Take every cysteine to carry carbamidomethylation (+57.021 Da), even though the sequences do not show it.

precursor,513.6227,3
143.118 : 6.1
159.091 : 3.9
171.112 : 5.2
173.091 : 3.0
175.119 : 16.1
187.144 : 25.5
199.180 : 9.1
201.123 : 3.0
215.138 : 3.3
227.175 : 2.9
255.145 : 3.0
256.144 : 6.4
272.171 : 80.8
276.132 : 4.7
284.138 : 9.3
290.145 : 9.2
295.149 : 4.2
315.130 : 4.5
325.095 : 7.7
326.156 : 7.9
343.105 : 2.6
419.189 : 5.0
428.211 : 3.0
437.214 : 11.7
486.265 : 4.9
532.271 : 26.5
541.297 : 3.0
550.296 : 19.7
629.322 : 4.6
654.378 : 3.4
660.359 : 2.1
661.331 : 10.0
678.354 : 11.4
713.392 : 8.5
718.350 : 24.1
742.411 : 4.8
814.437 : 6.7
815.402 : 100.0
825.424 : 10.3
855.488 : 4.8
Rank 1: LLDAQLATGGIVDPR (0.99)
Molecular formula: C67H115N19O22; Error: -0.1 ppm; Bonds covered: 8 of 14; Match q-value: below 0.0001; From protein: Plectin (PLEC, Q15149)
Ions assigned: y1 = 175.119 | y2 = 272.171 | y4 = 486.265 | y7 = 713.392 | y8 = 814.437 | b2 = 227.175 | b5 = 541.297 | b6 = 654.378 | y2-NH3 = 255.145 | a2 = 199.180 | DAQ internal = 315.130 | LDAQ internal = 428.211

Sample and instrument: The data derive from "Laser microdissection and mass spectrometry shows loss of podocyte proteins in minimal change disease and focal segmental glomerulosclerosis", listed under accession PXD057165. Source species: Homo sapiens. Recorded for this sample: material: kidney glomeruli (laser-microdissected, FFPE biopsy); clinical group: membranous nephropathy. Proteins were digested with trypsin. MS instrument: Q Exactive.